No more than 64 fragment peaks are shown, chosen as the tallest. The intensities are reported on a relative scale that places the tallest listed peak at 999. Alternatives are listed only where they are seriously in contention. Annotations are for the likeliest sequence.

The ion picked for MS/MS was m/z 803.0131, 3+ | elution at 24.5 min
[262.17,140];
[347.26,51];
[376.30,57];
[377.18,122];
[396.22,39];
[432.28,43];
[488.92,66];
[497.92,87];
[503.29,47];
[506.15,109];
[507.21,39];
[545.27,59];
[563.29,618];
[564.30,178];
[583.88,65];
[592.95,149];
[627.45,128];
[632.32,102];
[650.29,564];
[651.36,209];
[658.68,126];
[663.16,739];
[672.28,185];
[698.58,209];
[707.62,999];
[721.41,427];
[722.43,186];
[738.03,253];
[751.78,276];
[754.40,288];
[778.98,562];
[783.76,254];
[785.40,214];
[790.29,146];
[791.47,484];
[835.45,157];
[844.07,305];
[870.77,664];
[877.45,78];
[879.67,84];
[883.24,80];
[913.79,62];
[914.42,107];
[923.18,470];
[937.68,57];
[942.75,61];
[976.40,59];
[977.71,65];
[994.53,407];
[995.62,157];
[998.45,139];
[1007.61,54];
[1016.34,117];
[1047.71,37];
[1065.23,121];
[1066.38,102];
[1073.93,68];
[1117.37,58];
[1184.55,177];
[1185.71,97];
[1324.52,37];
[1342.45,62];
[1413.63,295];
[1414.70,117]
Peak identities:
y2 +SR	262.17
y3 +D	377.18
y4 +E	506.15
y5 +G	563.29
y6 +S	650.29
y7 +A	721.41
y9 +WS	994.53
y9^2+	497.92
b7	998.45
b9 +GE	1184.55
b9^2+	592.95
b12 +SAA	1413.63
b12^2+	707.62
b14^2+ +WS	844.07
b15^2+ +A	879.67
b16^2+ +S	923.18
b18^2+ +GE	1016.34
b19^2+ +D	1073.93
y5-H2O	545.27
y6-H2O	632.32
y8-H2O	790.29
y9-H2O	976.40
b6-H3PO4	785.40
b10-H2O^2+	627.45
b11-H2O	1324.52
b11-H2O^2+	663.16
b12-H3PO4^2+	658.68
b12-H2O^2+	698.58
b13-H3PO4^2+	751.78
b13-H2O^2+	791.47
b11^2+ or b5-H3PO4	672.28
y4 isotope	507.21
y5 isotope	564.30
y7 isotope	722.43
y9 isotope	995.62
b9 isotope	1185.71
b12 isotope	1414.70
Candidate peptides: {"[+229.1629]-SQS[+79.9663]GTLDGESAAWSASGEDSR": "toss-up", "[+229.1629]-S[+79.9663]QSGTLDGESAAWSASGEDSR": "toss-up", "[+229.1629]-SQSGT[+79.9663]LDGESAAWSASGEDSR": "long shot"}
Protein: Tuberin (TSC2, P49815)
Residues: 1418-1438
Organism: Homo sapiens
Observed mass: 2406.017 Da

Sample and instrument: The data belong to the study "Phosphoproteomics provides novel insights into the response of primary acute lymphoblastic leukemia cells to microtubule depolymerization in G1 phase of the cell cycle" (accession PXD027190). Species sampled: Homo sapiens. Recorded for this sample: strain: ALL-5 primary acute lymphoblastic leukemia cells; material: cells (G1 phase, elutriated); health: acute lymphoblastic leukemia; medium: Iscove's Modified Dulbecco's Medium with supplements; extract: phosphopeptide enriched (TiO2 and Fe-NTA). Proteins were proteolysed with trypsin. MS instrument: Orbitrap Fusion Lumos. Low-resolution MS/MS; allow 0.5 m/z on fragment masses.